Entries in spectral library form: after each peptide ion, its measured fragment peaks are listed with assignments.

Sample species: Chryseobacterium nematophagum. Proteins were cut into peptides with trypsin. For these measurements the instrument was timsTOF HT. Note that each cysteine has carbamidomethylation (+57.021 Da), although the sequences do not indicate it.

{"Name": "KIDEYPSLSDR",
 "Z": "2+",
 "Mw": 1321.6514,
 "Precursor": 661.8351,
 "mz": [357.216, 377.256, 389.256, 486.256, 568.277, 605.291, 605.797, 605.803, 606.301, 612.308, 614.276, 614.292, 614.320, 621.327, 625.800, 631.294, 641.335, 649.322, 652.832, 654.800, 656.343, 659.341, 674.348, 737.393, 743.373, 806.385, 818.393, 837.411, 850.488, 864.464, 865.456, 897.446, 966.457, 979.485, 1018.508, 1020.483, 1063.465, 1067.558, 1081.484, 1094.554, 1102.570, 1146.587, 1148.549, 1149.558, 1153.581, 1193.581, 1194.532, 1194.569, 1259.667, 1304.676, 1305.640, 1322.661, 1322.741, 1324.539],
 "abundance": [1.0, 1.2, 1.0, 1.5, 1.1, 1.2, 1.8, 2.6, 2.8, 1.6, 1.0, 1.3, 2.5, 4.6, 1.4, 1.8, 1.1, 7.3, 1.5, 1.1, 1.2, 1.1, 27.0, 1.1, 1.2, 1.1, 1.9, 10.1, 1.1, 1.8, 1.0, 1.9, 7.3, 1.3, 2.3, 1.3, 1.6, 1.1, 25.4, 3.4, 1.1, 1.5, 1.7, 2.0, 2.5, 1.7, 1.6, 6.3, 2.8, 1.7, 9.0, 100.0, 3.2, 2.4],
 "assignment": ["b3", "", "", "b4", "", "", "", "", "", "", "", "", "", "a5", "", "", "", "b5", "parent-H2O^2", "", "y6-H2O", "", "y6", "", "", "", "", "y7", "", "", "", "", "y8", "", "", "", "y9-H2O", "", "y9", "", "", "", "b10", "b10 M+1", "", "", "", "y10", "", "", "", "parent", "", ""]}
Conf.: 99%

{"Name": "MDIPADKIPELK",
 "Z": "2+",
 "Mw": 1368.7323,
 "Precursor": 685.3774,
 "mz": [247.075, 260.197, 314.156, 340.186, 360.160, 412.220, 428.248, 486.292, 525.302, 528.248, 562.348, 599.376, 638.384, 639.396, 727.471, 751.398, 751.420, 771.377, 836.484, 842.492, 842.504, 864.486, 865.478, 866.447, 884.443, 884.458, 913.535, 992.575, 992.595, 993.579, 1010.589, 1110.552, 1123.674, 1238.700, 1369.741],
 "abundance": [5.8, 3.0, 1.3, 1.9, 2.9, 7.3, 1.0, 29.8, 9.4, 1.1, 4.6, 4.9, 1.3, 1.0, 2.6, 8.0, 1.0, 2.0, 1.9, 3.5, 6.1, 5.4, 2.3, 1.3, 1.9, 3.4, 12.0, 1.2, 2.4, 1.3, 100.0, 3.6, 12.4, 1.7, 26.5],
 "assignment": ["b2", "y2", "", "int. IPE", "b3", "int. PADK", "int. ADKI", "y4", "int. PADKI", "b5", "", "y5", "", "", "y6", "", "", "b7", "", "y7", "", "", "", "b8-H2O", "", "b8", "y8", "y9-H2O", "", "y9-H2O M+1", "y9", "b10", "y10", "y11", "parent"]}
Conf.: 99%